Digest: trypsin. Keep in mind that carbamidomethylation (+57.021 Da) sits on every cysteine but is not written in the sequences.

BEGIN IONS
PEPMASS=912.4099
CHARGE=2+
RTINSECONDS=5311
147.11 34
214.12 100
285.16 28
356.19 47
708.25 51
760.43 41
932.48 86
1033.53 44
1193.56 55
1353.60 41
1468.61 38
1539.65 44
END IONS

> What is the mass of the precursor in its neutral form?
Subtract 1.00728 from the m/z and multiply the result by 2: 1822.805 Da.

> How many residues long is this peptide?
A total of 18 residues.

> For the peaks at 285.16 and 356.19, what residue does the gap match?
With a residue mass of 71.04, alanine (A) matches the gap of 71.03.

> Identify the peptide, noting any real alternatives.
GGVAADCCTGDGCGLLIK
Estimated probability: 0.99

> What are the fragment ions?
y1 = 147.11; b3 = 214.12; b4 = 285.16; b5 = 356.19; y7 = 760.43; y9 = 932.48; y10 = 1033.53; y11 = 1193.56; y12 = 1353.60; y13 = 1468.61; y14 = 1539.65

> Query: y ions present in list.
y1, y7, y9, y10, y11, y12, y13 and y14.

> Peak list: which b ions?
b3, b4 and b5.

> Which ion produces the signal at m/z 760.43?
The m/z 760.43 peak is y7, meaning the last 7 residues (GCGLLIK), charge 1+.

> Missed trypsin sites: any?
No site was missed.